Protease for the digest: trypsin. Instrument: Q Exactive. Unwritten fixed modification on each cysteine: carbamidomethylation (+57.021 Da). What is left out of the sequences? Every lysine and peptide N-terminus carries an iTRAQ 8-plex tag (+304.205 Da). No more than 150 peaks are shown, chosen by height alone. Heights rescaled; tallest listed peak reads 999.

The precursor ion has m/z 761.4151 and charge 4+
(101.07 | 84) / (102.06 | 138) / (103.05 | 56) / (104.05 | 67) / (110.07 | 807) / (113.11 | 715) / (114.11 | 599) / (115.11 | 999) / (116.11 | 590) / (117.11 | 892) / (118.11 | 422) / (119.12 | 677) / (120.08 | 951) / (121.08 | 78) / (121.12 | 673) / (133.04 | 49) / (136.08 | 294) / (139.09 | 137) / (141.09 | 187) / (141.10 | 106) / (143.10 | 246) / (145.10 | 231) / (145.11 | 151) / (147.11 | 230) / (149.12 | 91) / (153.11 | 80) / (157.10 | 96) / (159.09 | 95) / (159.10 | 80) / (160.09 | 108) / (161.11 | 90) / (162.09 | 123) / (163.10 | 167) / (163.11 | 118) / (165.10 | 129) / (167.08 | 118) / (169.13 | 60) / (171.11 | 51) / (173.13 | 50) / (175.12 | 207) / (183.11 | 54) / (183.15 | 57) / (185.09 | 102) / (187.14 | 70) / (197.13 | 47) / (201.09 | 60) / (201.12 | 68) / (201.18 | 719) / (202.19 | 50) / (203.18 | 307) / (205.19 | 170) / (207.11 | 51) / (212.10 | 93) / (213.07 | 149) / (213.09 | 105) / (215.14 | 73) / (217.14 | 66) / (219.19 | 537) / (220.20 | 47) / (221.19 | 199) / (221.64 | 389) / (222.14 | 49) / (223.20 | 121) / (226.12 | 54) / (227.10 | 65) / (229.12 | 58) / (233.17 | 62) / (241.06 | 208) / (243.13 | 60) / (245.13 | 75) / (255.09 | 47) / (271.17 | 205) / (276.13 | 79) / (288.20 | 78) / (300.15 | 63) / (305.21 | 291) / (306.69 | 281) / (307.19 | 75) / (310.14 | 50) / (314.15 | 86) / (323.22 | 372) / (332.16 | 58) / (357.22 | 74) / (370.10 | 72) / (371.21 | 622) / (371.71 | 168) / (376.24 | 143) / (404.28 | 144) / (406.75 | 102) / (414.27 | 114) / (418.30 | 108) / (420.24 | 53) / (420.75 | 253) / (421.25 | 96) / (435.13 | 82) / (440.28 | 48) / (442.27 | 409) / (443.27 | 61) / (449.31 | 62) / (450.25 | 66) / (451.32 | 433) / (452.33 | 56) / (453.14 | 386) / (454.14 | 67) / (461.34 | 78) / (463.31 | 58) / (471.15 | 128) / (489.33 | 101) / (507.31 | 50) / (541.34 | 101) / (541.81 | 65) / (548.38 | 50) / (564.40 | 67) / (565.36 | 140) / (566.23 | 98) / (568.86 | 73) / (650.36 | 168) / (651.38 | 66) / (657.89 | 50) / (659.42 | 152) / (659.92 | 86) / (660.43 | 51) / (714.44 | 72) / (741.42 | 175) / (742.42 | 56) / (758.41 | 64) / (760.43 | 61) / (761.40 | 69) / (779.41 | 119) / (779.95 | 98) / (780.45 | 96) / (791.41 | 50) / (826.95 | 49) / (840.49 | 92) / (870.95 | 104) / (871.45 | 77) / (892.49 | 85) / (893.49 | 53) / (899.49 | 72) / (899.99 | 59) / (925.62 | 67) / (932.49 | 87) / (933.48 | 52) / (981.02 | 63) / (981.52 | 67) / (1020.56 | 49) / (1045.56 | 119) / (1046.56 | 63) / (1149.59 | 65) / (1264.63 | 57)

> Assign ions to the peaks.
175.12 y1, 450.25 y3, 650.36 y5, 779.41 y6, 892.49 y7, 1020.56 y8, 1149.59 y9, 1264.63 y10, 899.49 y12(2+), 981.02 y13(2+), 442.27 b1, 221.64 b1(2+), 541.34 b2, 271.17 b2(2+), 306.69 b3(2+), 741.42 b4, 371.21 b4(2+), 840.49 b5, 420.75 b5(2+), 541.81 b7(2+), 414.27 a1, 300.15 int VAE, 101.07 imm Q, 102.06 imm E, 110.07 imm H, 136.08 imm Y, 305.21 intact tag, 113.11 tag reporter, 114.11 tag reporter, 115.11 tag reporter, 116.11 tag reporter, 117.11 tag reporter, 118.11 tag reporter, 119.12 tag reporter, 121.12 tag reporter, 222.14 b1(2+) isotope, 307.19 b3(2+) isotope, 371.71 b4(2+) isotope, 421.25 b5(2+) isotope, 443.27 b1 isotope, 742.42 b4 isotope, 893.49 y7 isotope, 899.99 y12(2+) isotope, 981.52 y13(2+) isotope

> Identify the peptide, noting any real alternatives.
1. HVAEVLEYTKDEQLESLFQR [near certain, 99%]

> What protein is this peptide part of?
Eukaryotic translation initiation factor 2 subunit 1 (EIF2S1, P05198), residues 114 to 133.

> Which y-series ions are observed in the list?
y1, y3, y5, y6, y7, y8, y9, y10, y12 and y13.